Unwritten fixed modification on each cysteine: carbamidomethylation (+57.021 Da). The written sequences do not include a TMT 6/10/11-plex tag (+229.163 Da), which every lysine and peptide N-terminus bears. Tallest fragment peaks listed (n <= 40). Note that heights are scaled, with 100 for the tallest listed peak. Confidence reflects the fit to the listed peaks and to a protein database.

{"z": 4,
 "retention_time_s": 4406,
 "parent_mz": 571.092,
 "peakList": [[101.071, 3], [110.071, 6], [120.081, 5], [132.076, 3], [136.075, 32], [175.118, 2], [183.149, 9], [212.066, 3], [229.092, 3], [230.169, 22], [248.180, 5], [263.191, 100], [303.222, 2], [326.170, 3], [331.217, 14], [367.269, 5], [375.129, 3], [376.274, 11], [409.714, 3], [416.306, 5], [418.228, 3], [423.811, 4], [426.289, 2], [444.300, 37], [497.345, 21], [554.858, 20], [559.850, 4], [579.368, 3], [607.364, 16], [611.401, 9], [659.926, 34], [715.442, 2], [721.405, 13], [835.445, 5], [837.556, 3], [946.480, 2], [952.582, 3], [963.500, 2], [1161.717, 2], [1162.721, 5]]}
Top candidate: TLYNNQPIDFLKK
Est. probability: 99%
Formula: C98[13C]12H176N21[15N]3O27
Bond coverage: 12 of 12
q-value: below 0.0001
Protein match: Bleomycin hydrolase (Blmh, Q8R016)
Residues whose order the peaks leave open: none
Ion assignments: 101.071 = immonium Q; 120.081 = immonium F; 136.075 = immonium Y; 229.092 = internal-NN; 230.169 = cleaved tag; 303.222 = a1; 326.170 = internal-PID; 331.217 = b1; 367.269 = y2^2; 376.274 = y1; 416.306 = a2; 423.811 = y3^2; 426.289 = b2-H2O; 444.300 = b2; 497.345 = y4^2; 554.858 = y5^2; 579.368 = a3; 607.364 = b3; 611.401 = y6^2; 659.926 = y7^2; 715.442 = y8-NH3^2; 721.405 = b4; 835.445 = b5; 946.480 = b6-NH3; 963.500 = b6

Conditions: The sample originates from Mus musculus. The sample: material: CD4+ T cell blasts; extract: streptavidin affinity purification; mixed: p110δ-AviTag vs control pull-down, unstimulated vs TCR-stimulated. enzyme=trypsin. The spectra come from Q Exactive Plus, and fragmentation was by HCD.